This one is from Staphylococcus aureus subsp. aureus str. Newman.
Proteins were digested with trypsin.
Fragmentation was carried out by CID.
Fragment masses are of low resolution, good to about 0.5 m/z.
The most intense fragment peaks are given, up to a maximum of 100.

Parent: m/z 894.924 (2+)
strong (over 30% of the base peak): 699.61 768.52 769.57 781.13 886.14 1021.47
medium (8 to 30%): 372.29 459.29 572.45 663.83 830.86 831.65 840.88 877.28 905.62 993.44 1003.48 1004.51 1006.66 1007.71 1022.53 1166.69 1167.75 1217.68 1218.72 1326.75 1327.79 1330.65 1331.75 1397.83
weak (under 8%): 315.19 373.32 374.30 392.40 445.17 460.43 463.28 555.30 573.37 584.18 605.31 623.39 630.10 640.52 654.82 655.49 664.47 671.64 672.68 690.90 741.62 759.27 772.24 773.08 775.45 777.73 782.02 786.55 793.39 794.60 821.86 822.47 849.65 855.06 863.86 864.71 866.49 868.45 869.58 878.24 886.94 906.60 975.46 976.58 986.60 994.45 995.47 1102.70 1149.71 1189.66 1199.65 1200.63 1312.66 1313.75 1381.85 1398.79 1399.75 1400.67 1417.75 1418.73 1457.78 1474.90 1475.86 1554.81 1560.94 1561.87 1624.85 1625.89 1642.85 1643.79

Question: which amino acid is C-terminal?
Lysine, symbol K.

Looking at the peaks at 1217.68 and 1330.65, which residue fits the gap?
The gap is 112.97, which matches leucine or isoleucine (L/I), residue mass 113.08.

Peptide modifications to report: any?
Yes. On the peptide: carbamidomethylation on C5 and carbamidomethylation on C6.

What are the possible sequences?
EVYAC(cam)C(cam)THPVLSGPAK, probability 0.99

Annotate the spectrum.
mz,ion
315.19,y3
372.29,y4
373.32,y4 isotope
374.30,b3-H2O
392.40,b3
459.29,y5
460.43,y5 isotope
463.28,b4
555.30,y6-NH3
572.45,y6
573.37,y6 isotope
605.31,b5-H2O
623.39,b5
663.83,y12++
671.64,y7
699.61,y13++
768.52,y8
769.57,y8 isotope
781.13,y14++
830.86,y15++
866.49,b7-H2O
886.14,precursor-H2O++
905.62,y9
906.60,y9 isotope
993.44,a8
1003.48,b8-H2O
1004.51,b8-H2O isotope
1006.66,y10
1007.71,y10 isotope
1021.47,b8
1022.53,b8 isotope
1149.71,y11-NH3
1166.69,y11
1167.75,y11 isotope
1199.65,b10-H2O
1200.63,b10-H2O isotope
1217.68,b10
1218.72,b10 isotope
1312.66,b11-H2O
1313.75,b11-H2O isotope
1326.75,y12
1327.79,y12 isotope
1330.65,b11
1331.75,b11 isotope
1397.83,y13
1398.79,y13 isotope
1417.75,b12
1418.73,b12 isotope
1560.94,y14
1561.87,y14 isotope
1624.85,b15-H2O
1625.89,b15-H2O isotope